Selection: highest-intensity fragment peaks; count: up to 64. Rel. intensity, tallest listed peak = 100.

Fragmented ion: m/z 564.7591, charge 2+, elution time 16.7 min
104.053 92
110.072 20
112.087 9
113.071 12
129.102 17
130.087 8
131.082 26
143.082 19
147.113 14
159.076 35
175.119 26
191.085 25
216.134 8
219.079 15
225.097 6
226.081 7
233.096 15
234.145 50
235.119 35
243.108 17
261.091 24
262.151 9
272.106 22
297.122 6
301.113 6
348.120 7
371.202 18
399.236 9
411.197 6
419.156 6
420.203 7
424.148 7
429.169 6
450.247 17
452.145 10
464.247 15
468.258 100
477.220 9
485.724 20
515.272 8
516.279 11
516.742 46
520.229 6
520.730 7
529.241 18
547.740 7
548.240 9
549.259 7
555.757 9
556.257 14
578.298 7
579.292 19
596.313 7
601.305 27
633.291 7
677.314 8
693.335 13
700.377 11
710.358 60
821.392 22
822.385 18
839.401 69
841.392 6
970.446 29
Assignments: 147.113 = y1 +K; 234.145 = y2 +S; 371.202 = y3 +H; 468.258 = y4 +P; 596.313 = y5 +Q; 710.358 = y6 +N; 839.401 = y7 +E; 420.203 = y7^2; 970.446 = y8 +M; 485.724 = y8^2; 529.241 = y9^2 +S; 159.076 = b2 +AS; 419.156 = b4 +ME; 129.102 = y1-H2O; 130.087 = y1-NH3; 216.134 = y2-H2O; 450.247 = y4-H2O; 578.298 = y5-H2O; 579.292 = y5-NH3; 693.335 = y6-NH3; 821.392 = y7-H2O; 822.385 = y7-NH3; 411.197 = y7-H2O^2; 520.229 = y9-H2O^2; 520.730 = y9-NH3^2; 272.106 = b3-H2O; 131.082 = a2; 555.757 = prec-H2O^2; 191.085 = internal-SM-CO; 219.079 = internal-SM; 225.097 = internal-HS; 233.096 = internal-ME-CO; 235.119 = internal-PH; 243.108 = internal-NQ; 261.091 = internal-ME; 348.120 = internal-SME; 477.220 = internal-NQPH; 104.053 = immonium M; 110.072 = immonium H
Candidate peptides:
* ASMENQPHSK 99%
Theoretical neutral mass: 1127.5030 Da
Mass error: +0.6 ppm
Backbone bonds with an ion: 9 of 9
From protein: Fatty acid CoA ligase Acsl3 (ACSL3, O95573)
Protein positions: 266-275
Protein's organism: Homo sapiens

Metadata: Organism of origin: Homo sapiens. Experimental condition: material: cell line; strain: A2780CP70. The protease used was trypsin. Fragmentation = HCD.